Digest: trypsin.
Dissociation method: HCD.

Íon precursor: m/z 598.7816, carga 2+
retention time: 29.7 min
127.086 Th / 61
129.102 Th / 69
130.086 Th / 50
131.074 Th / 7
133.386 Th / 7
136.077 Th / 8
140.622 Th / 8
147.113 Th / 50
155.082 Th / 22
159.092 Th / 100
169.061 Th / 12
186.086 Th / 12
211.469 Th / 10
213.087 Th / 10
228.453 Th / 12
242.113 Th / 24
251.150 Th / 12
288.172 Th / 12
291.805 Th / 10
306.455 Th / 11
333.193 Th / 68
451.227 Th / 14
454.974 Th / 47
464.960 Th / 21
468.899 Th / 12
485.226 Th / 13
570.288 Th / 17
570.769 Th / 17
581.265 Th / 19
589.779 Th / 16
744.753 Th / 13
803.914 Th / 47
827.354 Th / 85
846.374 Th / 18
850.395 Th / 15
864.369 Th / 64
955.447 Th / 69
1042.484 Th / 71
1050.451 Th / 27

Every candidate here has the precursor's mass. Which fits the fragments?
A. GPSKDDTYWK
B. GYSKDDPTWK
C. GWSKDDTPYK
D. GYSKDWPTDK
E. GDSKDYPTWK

A fits best. Match counts for b and y ions: 9 for A, 4 for B, 2 for C, 2 for D and 4 for E.

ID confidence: 0.99
Fragment assignments: 147.113 -> y1 | 333.193 -> y2 | 827.354 -> y6 | 955.447 -> y7 | 1042.484 -> y8 | 155.082 -> b2 | 242.113 -> b3 | 864.369 -> b8 | 1050.451 -> b9 | 129.102 -> y1-H2O | 130.086 -> y1-NH3 | 127.086 -> a2 | 589.779 -> parent-H2O^2 | 136.077 -> imm Y | 159.092 -> imm W